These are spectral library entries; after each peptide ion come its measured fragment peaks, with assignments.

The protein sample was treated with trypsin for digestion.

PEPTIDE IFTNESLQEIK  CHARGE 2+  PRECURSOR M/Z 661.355
(1061.548,999) [y9]
(120.081,924) [immonium F]
(233.165,769) [a2]
(110.071,571)
(129.100,518)
(960.498,382) [y8]
(717.415,370) [y6]
(1036.533,358)
(147.113,336) [y1]
(257.139,327)
(285.135,320)
(261.162,320) [b2]
(846.457,284) [y7]
(1208.616,221) [y10]
(1183.603,207)
(785.357,192)
(245.113,171)
(130.082,159)
(517.299,158) [y4]
(294.179,150)
(1190.609,148) [y10-H2O]
(1044.521,141)
(630.384,137) [y5]
(472.252,133)
(1027.479,132)
(1679.790,123)
(174.159,114)
(1071.529,108)
(246.121,108)
(943.475,107) [y8-NH3]
(216.102,104)
(898.440,104)
(1302.661,100)
(230.085,94)
(371.207,91)
(389.239,88) [y3]
(249.124,87) [internal-FT]
(802.354,86)
(850.427,85)
(458.233,82)
Probability correct: 99%

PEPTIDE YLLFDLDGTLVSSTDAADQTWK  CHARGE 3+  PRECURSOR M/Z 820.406
(136.075,999) [immonium Y]
(1209.540,911) [y11]
(277.150,901) [b2]
(249.160,859) [a2]
(934.429,670) [y8]
(748.361,586) [y6]
(159.092,467) [immonium W]
(1020.506,462) [b9-H2O]
(677.327,460) [y5]
(997.545,424)
(147.107,417)
(120.080,411) [immonium F]
(1035.471,405) [y9]
(1122.504,397) [y10]
(1155.607,360)
(129.094,337)
(802.387,335) [y7-NH3]
(1468.728,308)
(333.188,286) [y2]
(281.183,278)
(376.186,277) [internal-LFD]
(1215.550,275)
(434.242,268) [y3]
(703.332,257)
(562.301,248) [y4]
(545.274,246) [y4-NH3]
(187.102,231)
(776.406,218)
(1038.510,218) [b9]
(685.315,212)
(405.193,198)
(652.339,194) [b5]
(511.272,193)
(390.231,193) [b3]
(1173.501,192)
(1308.593,192) [y12]
(674.327,190)
(175.093,187)
(130.080,173)
(595.359,170)
Probability correct: 99%

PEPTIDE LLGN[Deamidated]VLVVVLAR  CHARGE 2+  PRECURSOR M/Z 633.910
(1040.646,999) [y10]
(769.530,411) [y7]
(199.180,383) [a2]
(656.445,210) [y6]
(557.376,158) [y5]
(868.594,125) [y8]
(983.625,123) [y9]
(227.176,117) [b2]
(1153.733,80) [y11]
(458.305,58) [y4]
(357.214,51)
(385.213,50)
(470.301,45) [a5]
(120.081,44)
(175.116,43) [y1]
(187.108,40)
(244.130,32)
(359.241,30) [y3]
(272.124,29) [internal-GN[Deamidated]V]
(284.197,29) [b3]
(399.214,28)
(513.247,27)
(498.292,26) [b5]
(541.245,25)
(484.277,22)
(171.120,20)
(1022.632,20)
(213.144,18)
(246.158,17) [y2]
(286.139,17) [internal-LGN[Deamidated]]
(1163.711,16)
(523.231,16)
(136.075,15)
(328.151,15)
(531.259,14)
(169.098,14)
(495.237,14)
(312.216,13)
(819.449,13)
(253.220,12)
Probability correct: 90%
Other candidates: LLGN[Deamidated]VIVVVLAR (10%)

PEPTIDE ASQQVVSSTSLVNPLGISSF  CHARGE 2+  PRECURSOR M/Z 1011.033
(720.393,999) [y7]
(514.262,582) [b5]
(834.435,541) [y8]
(613.331,468) [b6]
(268.165,292) [internal-PLG]
(1070.553,291) [b11-H2O]
(415.193,268) [b4]
(495.288,250)
(1187.627,237) [b12]
(382.207,235) [internal-NPLG]
(175.076,235)
(166.087,233) [y1]
(340.151,220) [y3]
(1301.667,213) [b13]
(700.363,195) [b7]
(956.487,178)
(595.316,177) [b6-H2O]
(253.119,173) [y2]
(939.459,168)
(1052.538,164)
(1169.616,162) [b12-H2O]
(1088.559,160) [b11]
(353.255,158)
(870.436,152) [b9-H2O]
(867.438,142)
(787.400,136) [b8]
(101.071,136) [immonium Q]
(582.322,135)
(468.278,134)
(183.145,125)
(497.229,125)
(682.352,123) [b7-H2O]
(852.424,123)
(486.268,120) [a5]
(325.186,118) [internal-NPL]
(327.176,109)
(1151.604,108)
(689.346,106)
(120.081,106) [immonium F]
(769.386,105) [b8-H2O]
Probability correct: 99%

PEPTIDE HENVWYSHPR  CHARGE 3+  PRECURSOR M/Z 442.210
(110.071,999) [immonium H]
(129.098,715)
(136.076,549) [immonium Y]
(159.090,458) [immonium W]
(175.119,351) [y1]
(496.263,297) [y4]
(659.325,294) [y5]
(120.080,281)
(130.070,253)
(147.106,238)
(480.221,238) [b4]
(272.172,208) [y2]
(102.055,176) [immonium E]
(267.108,130) [b2]
(511.244,118)
(509.283,112)
(285.207,110)
(244.129,107)
(428.274,106)
(606.309,104)
(452.225,100) [a4]
(231.134,100)
(381.152,99) [b3]
(466.211,94)
(173.117,91)
(510.278,90)
(720.413,89)
(783.439,89)
(425.213,89)
(725.244,84)
(595.342,83)
(583.258,83)
(288.204,82)
(547.426,82)
(463.224,82)
(589.361,81)
(226.118,79)
(253.166,78)
(845.391,72)
(207.110,70)
Probability correct: 99%